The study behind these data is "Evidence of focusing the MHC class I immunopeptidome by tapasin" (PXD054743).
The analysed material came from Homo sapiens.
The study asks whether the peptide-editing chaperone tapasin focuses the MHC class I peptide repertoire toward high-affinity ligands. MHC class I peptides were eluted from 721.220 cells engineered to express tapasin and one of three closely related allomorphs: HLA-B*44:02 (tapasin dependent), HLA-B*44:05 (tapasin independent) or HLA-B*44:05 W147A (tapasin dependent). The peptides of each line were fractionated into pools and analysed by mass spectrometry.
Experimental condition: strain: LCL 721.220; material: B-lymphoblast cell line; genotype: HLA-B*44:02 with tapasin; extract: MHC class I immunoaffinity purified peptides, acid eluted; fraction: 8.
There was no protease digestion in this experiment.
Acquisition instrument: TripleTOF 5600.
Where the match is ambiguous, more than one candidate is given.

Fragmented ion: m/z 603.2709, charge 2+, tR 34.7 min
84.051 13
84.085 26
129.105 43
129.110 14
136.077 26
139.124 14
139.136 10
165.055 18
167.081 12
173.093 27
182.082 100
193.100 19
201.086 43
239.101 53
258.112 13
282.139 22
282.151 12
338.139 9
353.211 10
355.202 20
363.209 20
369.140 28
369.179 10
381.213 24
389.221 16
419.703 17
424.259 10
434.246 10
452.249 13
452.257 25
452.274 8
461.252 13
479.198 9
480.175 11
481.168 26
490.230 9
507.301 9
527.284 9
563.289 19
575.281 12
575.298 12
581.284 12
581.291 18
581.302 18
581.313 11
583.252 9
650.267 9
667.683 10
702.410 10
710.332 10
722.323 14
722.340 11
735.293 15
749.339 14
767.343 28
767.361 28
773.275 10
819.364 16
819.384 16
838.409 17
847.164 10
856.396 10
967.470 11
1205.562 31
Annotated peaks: 182.082 y_1, 239.101 y_2, 722.340 y_7, 819.384 y_8, 767.361 b_7, 838.409 b_8, 369.140 b_3-H2O, 650.267 b_6-H2O, 749.339 b_7-H2O, 258.112 int. AEG, 355.202 int. PSVA, 381.213 int. PPSV, 452.249 int. PPSVA, 136.077 imm(Y)
Interpretation: EEQPPSVAEGY 0.99
Modified residues: none
Chemical formula: C52H76N12O21
Theoretical neutral mass: 1204.5248 Da
Precursor mass error: +2.0 ppm
Matched intensity: 32%
Bonds covered: 6 of 10
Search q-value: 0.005
Protein: Major centromere autoantigen B (CENPB, P07199)
Protein positions: 176-186
Protein's organism: Homo sapiens
Neutral mass: 1204.527 Da
Residues whose order the peaks leave open: E1-Q3, P5-V7